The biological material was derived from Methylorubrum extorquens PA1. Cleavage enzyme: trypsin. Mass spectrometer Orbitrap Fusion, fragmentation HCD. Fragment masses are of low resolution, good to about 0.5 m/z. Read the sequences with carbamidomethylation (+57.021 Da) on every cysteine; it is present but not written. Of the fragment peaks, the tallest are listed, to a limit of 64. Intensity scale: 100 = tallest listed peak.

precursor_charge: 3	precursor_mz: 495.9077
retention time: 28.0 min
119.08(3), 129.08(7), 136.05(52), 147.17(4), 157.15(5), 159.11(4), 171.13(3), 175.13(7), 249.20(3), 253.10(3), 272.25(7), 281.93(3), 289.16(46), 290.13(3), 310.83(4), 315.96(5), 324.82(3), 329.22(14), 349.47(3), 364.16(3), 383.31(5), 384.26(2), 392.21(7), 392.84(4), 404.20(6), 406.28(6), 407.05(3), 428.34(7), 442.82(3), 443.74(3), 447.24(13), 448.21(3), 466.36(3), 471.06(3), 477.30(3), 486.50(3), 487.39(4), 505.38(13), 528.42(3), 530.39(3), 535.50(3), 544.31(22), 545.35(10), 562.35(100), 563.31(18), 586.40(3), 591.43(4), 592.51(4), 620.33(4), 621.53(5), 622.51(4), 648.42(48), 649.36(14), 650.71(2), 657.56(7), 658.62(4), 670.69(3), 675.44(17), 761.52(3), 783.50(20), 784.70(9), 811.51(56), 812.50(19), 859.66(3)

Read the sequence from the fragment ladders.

The precursor, m/z 495.9077 with charge state 3+, has neutral mass 1484.701 Da.

y series, C-terminal end first, starting from the mass of water plus a proton (19.018):
y1 175.13: +156.11 = R
y2 289.16: +114.03 = N
y3 404.20: +115.04 = D
y4 505.38: +101.18 = T
y5 562.35: +56.97 = G
y6 675.44: +113.09 = L/I
Between the last y ion and the whole peptide (MH+): 810.27 = an unassigned stretch

The b-ion series, read from the N-terminus, with a start of 1.007 (one proton):
b ion 428.34: +427.33 = an unassigned stretch
b ion 591.43: +163.09 = Y
b ion 648.42: +56.99 = G
b ion 811.51: +163.09 = Y

Reading, N- to C-terminus: [427.33 Da]YGYLGTDNR (unresolved stretches are given as masses). I and L are not distinguished.

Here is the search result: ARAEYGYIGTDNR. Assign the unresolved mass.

ARAE weighs 427.218, for the gap of 427.33.
Peptide mass: 1484.701 Da (calculated).

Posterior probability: 99%
Peak assignments: 136.05 (immonium Y); 175.13 (y1); 289.16 (y2); 324.82 (b6^2+); 329.22 (y6-H2O^2+); 404.20 (y3); 406.28 (b7^2+); 428.34 (b4); 505.38 (y4); 544.31 (y5-H2O); 545.35 (y5-H2O 13C); 562.35 (y5); 563.31 (y5 13C); 591.43 (b5); 648.42 (b6); 649.36 (b6 13C); 675.44 (y6); 811.51 (b7); 812.50 (b7 13C)